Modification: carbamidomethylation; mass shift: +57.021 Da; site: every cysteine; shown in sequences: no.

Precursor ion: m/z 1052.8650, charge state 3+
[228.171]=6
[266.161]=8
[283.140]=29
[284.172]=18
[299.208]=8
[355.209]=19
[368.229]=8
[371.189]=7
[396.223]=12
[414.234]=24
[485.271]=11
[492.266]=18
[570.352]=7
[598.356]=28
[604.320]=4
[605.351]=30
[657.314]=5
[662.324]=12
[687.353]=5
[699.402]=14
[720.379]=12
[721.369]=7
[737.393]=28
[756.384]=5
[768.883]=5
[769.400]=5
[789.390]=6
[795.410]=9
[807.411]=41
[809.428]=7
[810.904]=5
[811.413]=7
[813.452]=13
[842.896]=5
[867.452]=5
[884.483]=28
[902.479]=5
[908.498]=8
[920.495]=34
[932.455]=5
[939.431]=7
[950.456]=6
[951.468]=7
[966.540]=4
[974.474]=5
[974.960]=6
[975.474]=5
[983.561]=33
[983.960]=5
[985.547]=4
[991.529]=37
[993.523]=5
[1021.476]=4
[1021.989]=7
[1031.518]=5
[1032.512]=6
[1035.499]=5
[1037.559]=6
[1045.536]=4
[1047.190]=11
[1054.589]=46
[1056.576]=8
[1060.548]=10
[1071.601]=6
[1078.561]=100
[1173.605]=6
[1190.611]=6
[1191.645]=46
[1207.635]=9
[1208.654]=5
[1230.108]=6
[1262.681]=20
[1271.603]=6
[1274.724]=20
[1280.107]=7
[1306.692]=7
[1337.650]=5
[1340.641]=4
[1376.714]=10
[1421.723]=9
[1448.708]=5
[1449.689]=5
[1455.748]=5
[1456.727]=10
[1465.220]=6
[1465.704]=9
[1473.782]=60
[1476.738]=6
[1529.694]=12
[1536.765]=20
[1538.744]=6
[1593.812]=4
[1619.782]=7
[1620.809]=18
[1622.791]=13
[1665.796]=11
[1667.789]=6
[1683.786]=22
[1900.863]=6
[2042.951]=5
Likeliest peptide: KVADALTNAVAH[Oxidation]VDDM[Oxidation]PNALSALSDLHAHK
ID confidence: 0.90
Modifications: oxidation on H12 and oxidation on M16
Chemical formula: C134H218N40O46S
Theoretical neutral mass: 3155.5670 Da
Precursor mass error: +2.0 ppm
Bond coverage: 26 of 29
Species: Homo sapiens
Precursor neutral mass: 3155.573 Da
Order not fixed by the main ion series: K1-V2, V13-D14, H29-K30
Assigned peaks: 1078.56 y10+, 1473.78 y14+, 1191.65 y11+, 1054.59 b11+, 807.41 y7+, 991.53 y9+, 920.50 y8+, 983.56 b10+, 605.35 y5+, 283.14 int PNA, 884.48 b9+, 598.36 b6+, 737.39 y14++, 414.23 b4+, 1683.79 b16+, 1536.77 b15+, 1262.68 y12+, 355.21 y3+, 1620.81 y15+, 284.17 y2+, 492.27 y4+, 699.40 b7+, 813.45 b8+, 720.38 y6+, 396.22 b4-H2O+, 1047.19 precursor-NH3+++, 485.27 b5+, 1665.80 b16-H2O+, 1376.71 y13+, 1060.55 y10-H2O+, 1421.72 b14+, 1207.64 b12+, 299.21 b3+, 266.16 y2-H2O+, 811.41 y15++ iso1, 939.43 b18-NH3++, 371.19 int ADAL, 1280.11 y24++, 1190.61 b12-NH3+, 789.39 y7-H2O+, 974.96 b19-NH3++, 228.17 b2+, 1465.22 y28++, 1271.60 y24-NH3++, 1037.56 b11-NH3+, 810.90 y15++, 975.47 y18++, 974.47 b19-H2O++, 902.48 y8-H2O+, 768.88 b15++, 867.45 b9-NH3+, 604.32 b12++

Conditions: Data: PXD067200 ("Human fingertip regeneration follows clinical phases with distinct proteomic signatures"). The sample under study is from Homo sapiens. Sample conditions: material: wound fluid; clinical group: fingertip amputation wound; treatment: silicone finger cap. The digesting enzyme was trypsin. Spectra from Q Exactive HF.